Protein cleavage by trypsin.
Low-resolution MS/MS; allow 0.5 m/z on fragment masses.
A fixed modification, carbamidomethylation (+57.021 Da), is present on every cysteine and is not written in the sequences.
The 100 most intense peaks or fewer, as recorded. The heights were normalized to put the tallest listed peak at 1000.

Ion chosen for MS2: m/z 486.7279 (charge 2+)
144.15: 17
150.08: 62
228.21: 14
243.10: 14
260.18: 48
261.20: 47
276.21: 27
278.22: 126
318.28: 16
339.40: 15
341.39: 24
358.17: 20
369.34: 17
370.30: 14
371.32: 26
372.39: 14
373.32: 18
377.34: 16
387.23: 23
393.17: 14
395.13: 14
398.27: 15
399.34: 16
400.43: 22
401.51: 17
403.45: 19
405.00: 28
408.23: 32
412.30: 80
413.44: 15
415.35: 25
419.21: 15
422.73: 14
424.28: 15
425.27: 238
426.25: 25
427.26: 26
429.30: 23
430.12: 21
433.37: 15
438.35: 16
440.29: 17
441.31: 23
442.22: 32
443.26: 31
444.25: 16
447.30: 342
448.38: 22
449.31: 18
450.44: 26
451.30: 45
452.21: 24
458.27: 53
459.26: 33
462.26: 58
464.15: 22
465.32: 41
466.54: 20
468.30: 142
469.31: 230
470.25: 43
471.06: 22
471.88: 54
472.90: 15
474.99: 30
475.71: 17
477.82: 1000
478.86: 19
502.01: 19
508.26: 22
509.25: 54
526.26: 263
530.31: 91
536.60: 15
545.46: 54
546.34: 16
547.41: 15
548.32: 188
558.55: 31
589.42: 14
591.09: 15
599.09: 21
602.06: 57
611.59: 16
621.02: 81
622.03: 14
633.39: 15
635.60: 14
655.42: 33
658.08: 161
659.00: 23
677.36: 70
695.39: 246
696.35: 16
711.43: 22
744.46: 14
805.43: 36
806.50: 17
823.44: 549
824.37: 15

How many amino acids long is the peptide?
Residue count: 8.

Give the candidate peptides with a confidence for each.
1. LGFETFQM, 99%

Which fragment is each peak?
m/z 477.82: precursor-H2O^2+
m/z 823.44: b7
m/z 447.30: b4
m/z 526.26: y4
m/z 695.39: b6
m/z 425.27: y3
m/z 548.32: b5
m/z 278.22: y2
m/z 530.31: b5-H2O
m/z 677.36: b6-H2O
m/z 150.08: y1
m/z 509.25: y4-NH3
m/z 260.18: y2-H2O
m/z 805.43: b7-H2O
m/z 408.23: y3-NH3
m/z 426.25: y3 iso1
m/z 429.30: b4-H2O
m/z 448.38: b4 iso1
m/z 508.26: y4-H2O
m/z 696.35: b6 iso1
m/z 824.37: b7 iso1

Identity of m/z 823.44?
m/z: 823.44 | Ion: b7 | Description: the first 7 residues (LGFETFQ), charge 1+

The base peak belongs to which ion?
m/z 477.82 represents precursor-H2O^2+, namely the whole peptide after loss of water.

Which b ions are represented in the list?
b4, b5, b6 and b7.